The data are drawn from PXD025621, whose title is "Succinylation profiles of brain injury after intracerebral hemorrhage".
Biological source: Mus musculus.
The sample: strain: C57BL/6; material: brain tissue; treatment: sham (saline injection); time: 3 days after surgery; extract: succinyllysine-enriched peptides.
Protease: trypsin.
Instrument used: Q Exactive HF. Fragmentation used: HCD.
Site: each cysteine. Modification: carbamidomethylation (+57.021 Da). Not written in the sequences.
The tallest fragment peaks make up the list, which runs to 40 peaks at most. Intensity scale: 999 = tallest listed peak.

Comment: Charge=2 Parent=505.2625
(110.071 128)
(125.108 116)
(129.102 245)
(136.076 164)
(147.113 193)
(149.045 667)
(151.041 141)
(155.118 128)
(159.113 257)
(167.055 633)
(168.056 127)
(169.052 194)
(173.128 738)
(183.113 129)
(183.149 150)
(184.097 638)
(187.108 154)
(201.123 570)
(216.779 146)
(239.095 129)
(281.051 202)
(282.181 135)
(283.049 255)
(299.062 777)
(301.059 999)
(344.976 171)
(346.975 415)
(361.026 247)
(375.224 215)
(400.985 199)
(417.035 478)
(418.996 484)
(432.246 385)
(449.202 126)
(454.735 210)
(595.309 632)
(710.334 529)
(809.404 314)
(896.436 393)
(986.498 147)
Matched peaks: 147.113 y1 +K, 375.224 y2 +K[Succinyl], 432.246 y3 +G, 595.309 y4 +Y, 710.334 y5 +D, 809.404 y6 +V, 896.436 y7 +S, 201.123 b2 +LS, 129.102 y1-H2O, 183.113 b2-H2O, 282.181 b3-H2O, 173.128 a2, 449.202 YGK[Succinyl] internal, 136.076 Imm-Y
Hits:
1. LSVDYGK[Succinyl]K (confidence 99%)
Modified residues: succinylation on K7
Formula: C45H72N10O16
Calculated mass: 1008.5128 Da
Intensity explained: 37%
Backbone bonds with an ion: 7 of 7
Stretches of unproven order: none